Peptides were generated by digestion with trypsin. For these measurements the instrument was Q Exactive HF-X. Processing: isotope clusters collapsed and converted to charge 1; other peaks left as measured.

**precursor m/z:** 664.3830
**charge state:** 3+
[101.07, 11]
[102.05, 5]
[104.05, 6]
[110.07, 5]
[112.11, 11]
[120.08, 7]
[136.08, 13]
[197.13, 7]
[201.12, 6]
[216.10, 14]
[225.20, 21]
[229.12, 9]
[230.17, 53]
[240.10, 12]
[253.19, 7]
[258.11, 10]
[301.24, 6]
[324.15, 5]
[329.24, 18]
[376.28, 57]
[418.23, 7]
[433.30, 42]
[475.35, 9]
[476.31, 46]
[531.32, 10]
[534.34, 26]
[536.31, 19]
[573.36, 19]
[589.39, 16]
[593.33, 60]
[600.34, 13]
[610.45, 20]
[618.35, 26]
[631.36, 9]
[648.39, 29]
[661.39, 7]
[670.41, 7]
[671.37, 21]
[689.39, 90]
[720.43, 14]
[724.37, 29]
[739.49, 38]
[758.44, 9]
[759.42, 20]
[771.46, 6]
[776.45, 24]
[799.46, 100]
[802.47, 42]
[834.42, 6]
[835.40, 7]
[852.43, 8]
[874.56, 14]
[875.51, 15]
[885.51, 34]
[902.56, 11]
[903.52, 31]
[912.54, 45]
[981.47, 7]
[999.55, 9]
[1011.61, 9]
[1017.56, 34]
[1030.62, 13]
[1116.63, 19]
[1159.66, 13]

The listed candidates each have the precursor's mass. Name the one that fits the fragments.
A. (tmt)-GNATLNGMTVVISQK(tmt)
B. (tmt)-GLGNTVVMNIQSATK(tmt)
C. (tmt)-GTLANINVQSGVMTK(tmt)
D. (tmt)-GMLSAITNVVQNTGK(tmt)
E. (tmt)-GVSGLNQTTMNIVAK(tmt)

(tmt)-GMLSAITNVVQNTGK(tmt), choice D. The matched b and y ions number 1 for A, 2 for B, 2 for C, 14 for D and 2 for E.

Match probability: 0.99
Ion assignments: y1 +K(tmt) 376.28 | y2 +G 433.30 | y3 +T 534.34 | y4 +N 648.39 | y5 +Q 776.45 | y6 +V 875.51 | b2 +(tmt)-GM 418.23 | b3 +L 531.32 | b4 +S 618.35 | b5 +A 689.39 | b6 +I 802.47 | b7 +T 903.52 | b8 +N 1017.56 | b9 +V 1116.63 | y4-17 631.36 | y5-18 758.44 | y5-17 759.42 | y8-17^2+ 536.31 | b4-18 600.34 | b5-18 671.37 | b7-18 885.51 | b8-18 999.55 | a5 661.39 | int. LS 201.12 | int. TN 216.10 | imm. Q 101.07 | imm. M 104.05 | tag ion 230.17